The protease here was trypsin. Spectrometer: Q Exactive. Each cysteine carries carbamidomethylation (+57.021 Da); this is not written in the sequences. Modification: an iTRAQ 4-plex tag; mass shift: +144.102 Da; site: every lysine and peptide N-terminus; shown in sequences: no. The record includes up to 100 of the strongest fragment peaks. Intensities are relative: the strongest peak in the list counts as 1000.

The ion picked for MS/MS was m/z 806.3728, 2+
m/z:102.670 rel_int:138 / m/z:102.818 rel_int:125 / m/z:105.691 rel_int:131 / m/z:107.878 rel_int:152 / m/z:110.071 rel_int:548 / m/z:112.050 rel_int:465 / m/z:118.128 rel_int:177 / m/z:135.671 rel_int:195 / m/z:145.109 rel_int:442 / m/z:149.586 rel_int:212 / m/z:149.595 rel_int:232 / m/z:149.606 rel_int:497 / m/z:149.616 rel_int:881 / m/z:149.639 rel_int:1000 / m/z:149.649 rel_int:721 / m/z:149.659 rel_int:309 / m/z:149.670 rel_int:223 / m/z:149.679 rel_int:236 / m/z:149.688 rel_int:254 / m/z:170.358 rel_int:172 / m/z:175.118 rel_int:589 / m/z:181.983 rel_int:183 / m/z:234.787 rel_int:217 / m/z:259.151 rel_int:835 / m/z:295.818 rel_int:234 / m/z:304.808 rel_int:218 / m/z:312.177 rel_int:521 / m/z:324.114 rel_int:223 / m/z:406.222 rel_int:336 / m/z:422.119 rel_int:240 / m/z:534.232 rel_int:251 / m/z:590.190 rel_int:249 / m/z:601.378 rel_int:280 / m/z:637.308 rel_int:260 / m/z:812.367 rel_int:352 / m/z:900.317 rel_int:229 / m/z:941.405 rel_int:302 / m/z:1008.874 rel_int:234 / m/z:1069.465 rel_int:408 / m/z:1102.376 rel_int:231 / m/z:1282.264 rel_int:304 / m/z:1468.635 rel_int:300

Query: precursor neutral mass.
The m/z less the proton mass (1.00728), all multiplied by 2, is 1610.731 Da.

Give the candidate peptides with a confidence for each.
NFHQEENQEHR
Confidence: 0.99
Runners-up: -

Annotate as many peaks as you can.
y_1 at 175.118 | y_2 at 312.177 | y_6 at 812.367 | y_7 at 941.405 | y_8 at 1069.465 | b_1 at 259.151 | b_2 at 406.222 | imm. H at 110.071 | intact tag at 145.109

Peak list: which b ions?
b1 and b2.

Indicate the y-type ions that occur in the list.
y1, y2, y6, y7 and y8.

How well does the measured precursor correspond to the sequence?
From the calculated m/z, 806.3727, an error of +0.2 ppm follows.